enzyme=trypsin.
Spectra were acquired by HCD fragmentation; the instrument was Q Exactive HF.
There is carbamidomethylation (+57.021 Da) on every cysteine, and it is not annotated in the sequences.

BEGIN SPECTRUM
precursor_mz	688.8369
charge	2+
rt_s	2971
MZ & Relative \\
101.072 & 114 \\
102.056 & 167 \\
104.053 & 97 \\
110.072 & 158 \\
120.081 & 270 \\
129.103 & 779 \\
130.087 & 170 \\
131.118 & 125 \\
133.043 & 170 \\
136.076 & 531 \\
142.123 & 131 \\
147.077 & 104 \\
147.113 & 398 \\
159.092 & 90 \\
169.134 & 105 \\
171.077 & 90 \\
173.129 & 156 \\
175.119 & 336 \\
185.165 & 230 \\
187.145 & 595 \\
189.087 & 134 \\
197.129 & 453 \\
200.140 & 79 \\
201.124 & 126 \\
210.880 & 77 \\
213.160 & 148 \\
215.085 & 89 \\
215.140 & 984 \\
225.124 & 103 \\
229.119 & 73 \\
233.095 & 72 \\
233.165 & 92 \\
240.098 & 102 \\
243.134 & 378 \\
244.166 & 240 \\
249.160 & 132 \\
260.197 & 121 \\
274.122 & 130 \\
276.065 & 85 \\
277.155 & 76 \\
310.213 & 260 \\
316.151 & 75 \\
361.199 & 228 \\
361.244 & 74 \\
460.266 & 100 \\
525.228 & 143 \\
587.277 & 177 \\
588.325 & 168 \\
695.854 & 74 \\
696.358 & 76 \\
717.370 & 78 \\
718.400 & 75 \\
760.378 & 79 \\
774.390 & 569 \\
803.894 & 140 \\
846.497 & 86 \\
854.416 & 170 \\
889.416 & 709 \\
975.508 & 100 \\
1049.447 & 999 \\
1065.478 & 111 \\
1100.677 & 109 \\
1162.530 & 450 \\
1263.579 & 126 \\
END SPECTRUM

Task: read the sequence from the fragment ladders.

The uncharged mass of the precursor at m/z 688.8369 (2+) is 1375.659 Da.

Take water plus a proton (19.018) as the start and read the y series from the C-terminus:
y1 175.119: +156.101 = R
y2 361.199: +186.080 = W
y3 460.266: +99.067 = V
y4 588.325: +128.059 = Q
y5 717.370: +129.045 = E
y6 774.390: +57.020 = G
y7 889.416: +115.026 = D
y8 1049.447: +160.031 = C(+57.02)
y9 1162.530: +113.083 = L/I
y10 1263.579: +101.049 = T
How far from the last y ion to MH+? 113.09 = L/I

LTLCDGEQVWR is the matched peptide, and its calculated mass is 1375.655 Da. Caveat: nothing in these steps tells L from I.

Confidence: 99%
Peaks accounted for: Imm-Q at 101.072 | Imm-E at 102.056 | Imm-C(cam) at 133.043 | Imm-W at 159.092 | y1 at 175.119 | a2 at 187.145 | b2-18 at 197.129 | b2 at 215.140 | internal-LC at 274.122 | internal-CD at 276.065 | b3-18 at 310.213 | y2 at 361.199 | y3 at 460.266 | y8(2+) at 525.228 | y4 at 588.325 | y5 at 717.370 | y6 at 774.390 | y7 at 889.416 | y8 at 1049.447 | y9 at 1162.530 | y10 at 1263.579